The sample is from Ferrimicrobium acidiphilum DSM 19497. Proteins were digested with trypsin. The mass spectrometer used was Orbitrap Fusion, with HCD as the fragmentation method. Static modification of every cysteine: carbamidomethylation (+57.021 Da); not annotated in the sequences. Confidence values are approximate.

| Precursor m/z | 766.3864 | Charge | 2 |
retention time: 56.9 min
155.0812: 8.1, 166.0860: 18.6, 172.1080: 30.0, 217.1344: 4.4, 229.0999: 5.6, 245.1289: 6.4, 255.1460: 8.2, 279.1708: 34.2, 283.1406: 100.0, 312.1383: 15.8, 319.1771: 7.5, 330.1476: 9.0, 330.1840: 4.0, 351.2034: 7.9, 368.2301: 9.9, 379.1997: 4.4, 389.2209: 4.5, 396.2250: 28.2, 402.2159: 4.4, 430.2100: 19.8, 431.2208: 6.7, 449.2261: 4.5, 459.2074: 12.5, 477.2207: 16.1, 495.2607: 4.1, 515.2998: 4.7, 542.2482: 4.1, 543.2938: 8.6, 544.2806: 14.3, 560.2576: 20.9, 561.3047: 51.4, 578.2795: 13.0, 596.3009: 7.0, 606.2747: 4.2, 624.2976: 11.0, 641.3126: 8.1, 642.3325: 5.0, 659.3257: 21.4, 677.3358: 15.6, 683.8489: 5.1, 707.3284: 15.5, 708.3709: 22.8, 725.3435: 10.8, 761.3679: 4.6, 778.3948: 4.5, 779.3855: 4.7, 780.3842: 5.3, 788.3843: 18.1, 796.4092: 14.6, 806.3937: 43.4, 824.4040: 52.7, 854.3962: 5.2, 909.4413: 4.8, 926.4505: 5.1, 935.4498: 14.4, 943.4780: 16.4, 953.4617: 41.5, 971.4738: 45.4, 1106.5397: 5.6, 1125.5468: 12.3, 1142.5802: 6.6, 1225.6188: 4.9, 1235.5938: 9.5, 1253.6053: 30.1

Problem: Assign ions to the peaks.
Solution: 166.0860 y1 +F; 279.1708 y2 +L; 561.3047 y5 +PGQ; 708.3709 y6 +F; 245.1289 b2 +FP; 477.2207 b4 +MT; 824.4040 b7 +FTV; 971.4738 b8 +F; 1125.5468 b10 +PG; 1253.6053 b11 +Q; 389.2209 y3-H2O; 544.2806 y5-NH3; 459.2074 b4-H2O; 606.2747 b5-H2O; 707.3284 b6-H2O; 806.3937 b7-H2O; 953.4617 b8-H2O; 1235.5938 b11-H2O; 217.1344 a2; 449.2261 a4; 796.4092 a7; 943.4780 a8; 1225.6188 a11; 155.0812 int PG; 229.0999 int PM; 283.1406 int PGQ; 312.1383 int PMT-H2O; 330.1476 int PMT; 396.2250 int PGQL; 430.2100 int FPGQ; 495.2607 int FTVF; 677.3358 int PMTFTV

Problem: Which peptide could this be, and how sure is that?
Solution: FPMTFTVFPGQLF
Assignment confidence: 98%

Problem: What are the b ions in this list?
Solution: b2, b4, b7, b8, b10 and b11.